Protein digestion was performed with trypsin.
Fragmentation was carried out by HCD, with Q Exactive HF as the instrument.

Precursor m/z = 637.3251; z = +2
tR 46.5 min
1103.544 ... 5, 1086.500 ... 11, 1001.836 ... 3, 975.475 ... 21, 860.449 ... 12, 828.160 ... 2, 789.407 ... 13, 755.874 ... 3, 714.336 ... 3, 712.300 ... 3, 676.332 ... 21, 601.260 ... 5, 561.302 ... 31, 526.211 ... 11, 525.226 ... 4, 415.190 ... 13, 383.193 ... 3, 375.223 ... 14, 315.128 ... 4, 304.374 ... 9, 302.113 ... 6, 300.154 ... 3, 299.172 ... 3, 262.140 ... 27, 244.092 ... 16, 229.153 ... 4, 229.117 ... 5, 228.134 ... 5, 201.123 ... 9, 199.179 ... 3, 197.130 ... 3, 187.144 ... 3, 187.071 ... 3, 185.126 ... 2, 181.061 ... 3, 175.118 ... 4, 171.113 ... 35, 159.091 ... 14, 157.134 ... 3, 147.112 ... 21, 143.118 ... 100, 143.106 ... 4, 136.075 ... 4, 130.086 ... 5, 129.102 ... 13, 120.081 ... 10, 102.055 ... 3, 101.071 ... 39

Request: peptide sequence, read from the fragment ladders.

Converting the precursor at m/z 637.3251 (2+) to neutral mass gives 1272.636 Da.

y series, reading in from the C-terminus, initial value water plus a proton (19.018):
y1 147.112: +128.094 = K
y2 262.140: +115.028 = D
y3 375.223: +113.083 = L/I
y4 561.302: +186.079 = W
y5 676.332: +115.030 = D
y6 789.407: +113.075 = L/I
y7 860.449: +71.042 = A
y8 975.475: +115.026 = D
y9 1103.544: +128.069 = Q
MH+ minus the last y ion: 170.10 = tentatively A + V, or G + L/I, order unknown

b ladder, read from the N-terminal end, beginning with a proton (1.007):
b2 171.113: +170.106 = tentatively A + V, or G + L/I, order unknown
b3 299.172: +128.059 = Q

Reading, N- to C-terminus: [170.106 Da]QDALDWLDK (unresolved stretches are given as masses). Mass does not tell L from I, so L stands for either.

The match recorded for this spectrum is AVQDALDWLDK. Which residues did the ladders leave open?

AV accounts for the 170.106 gap (calc. 170.106).
Calculated mass 1272.635 Da; observed 1272.636 Da.

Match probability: 99%
Peak assignments: 101.07 immonium Q, 129.10 y1-H2O, 130.09 y1-NH3, 143.12 a2, 147.11 y1, 157.13 internal AL-CO, 159.09 immonium W, 171.11 b2, 185.13 internal AL, 187.07 internal DA, 201.12 internal LD-CO, 228.13 internal VQ, 229.12 internal LD, 244.09 internal QD, 262.14 y2, 299.17 b3, 300.15 internal DAL, 302.11 internal DW, 315.13 internal QDA, 375.22 y3, 561.30 y4, 676.33 y5, 789.41 y6, 860.45 y7, 975.48 y8, 1086.50 y9-NH3, 1103.54 y9